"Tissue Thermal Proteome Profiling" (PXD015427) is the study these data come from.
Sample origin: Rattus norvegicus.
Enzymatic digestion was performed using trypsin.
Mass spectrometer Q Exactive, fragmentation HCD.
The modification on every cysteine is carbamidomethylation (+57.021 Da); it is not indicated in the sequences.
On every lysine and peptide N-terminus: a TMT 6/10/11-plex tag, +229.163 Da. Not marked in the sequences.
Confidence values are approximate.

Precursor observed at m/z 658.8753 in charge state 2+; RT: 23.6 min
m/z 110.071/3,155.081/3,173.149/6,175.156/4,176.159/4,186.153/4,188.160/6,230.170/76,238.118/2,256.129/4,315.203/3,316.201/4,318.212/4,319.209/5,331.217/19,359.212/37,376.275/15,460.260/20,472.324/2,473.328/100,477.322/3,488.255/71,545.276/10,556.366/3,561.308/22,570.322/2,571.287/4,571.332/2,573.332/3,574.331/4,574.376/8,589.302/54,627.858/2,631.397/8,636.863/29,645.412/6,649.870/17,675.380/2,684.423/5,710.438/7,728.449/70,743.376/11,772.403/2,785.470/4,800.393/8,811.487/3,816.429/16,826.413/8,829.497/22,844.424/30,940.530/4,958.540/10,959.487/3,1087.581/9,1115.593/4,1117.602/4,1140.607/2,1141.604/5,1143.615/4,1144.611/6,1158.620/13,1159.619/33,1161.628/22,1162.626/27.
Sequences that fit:
1. EETPGTPK (high)
Elemental formula: C52[13C]8H99N11[15N]2O19; Theoretical neutral mass: 1315.7389 Da; Error: -2.2 ppm; Share of listed intensity explained: 72%; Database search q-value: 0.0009; Measured neutral mass: 1315.736 Da
Explained peaks:
m/z 110.071/3 [unknown],155.081/3 [internal PG],173.149/6 [unknown],175.156/4 [unknown],176.159/4 [unknown],186.153/4 [unknown],188.160/6 [unknown],230.170/76 [tag ion],238.118/2 [internal TPG-H2O],256.129/4 [internal TPG],315.203/3 [unknown],316.201/4 [y4^2],318.212/4 [unknown],319.209/5 [unknown],331.217/19 [a1],359.212/37 [b1],376.275/15 [y1],460.260/20 [a2],472.324/2 [unknown],473.328/100 [y2],477.322/3 [unknown],488.255/71 [b2],545.276/10 [unknown],556.366/3 [y3-H2O],561.308/22 [a3],570.322/2 [unknown],571.287/4 [b3-H2O],571.332/2 [unknown],573.332/3 [unknown],574.331/4 [unknown],574.376/8 [y3],589.302/54 [b3],627.858/2 [unknown],631.397/8 [y4],636.863/29 [unknown],645.412/6 [unknown],649.870/17 [p-H2O^2],675.380/2 [unknown],684.423/5 [unknown],710.438/7 [y5-H2O],728.449/70 [y5],743.376/11 [b5],772.403/2 [unknown],785.470/4 [unknown],800.393/8 [unknown],811.487/3 [y6-H2O],816.429/16 [a6],826.413/8 [b6-H2O],829.497/22 [y6],844.424/30 [b6],940.530/4 [y7-H2O],958.540/10 [y7],959.487/3 [unknown],1087.581/9 [unknown],1115.593/4 [unknown],1117.602/4 [unknown],1140.607/2 [unknown],1141.604/5 [unknown],1143.615/4 [unknown],1144.611/6 [unknown],1158.620/13 [unknown],1159.619/33 [unknown],1161.628/22 [unknown],1162.626/27 [unknown].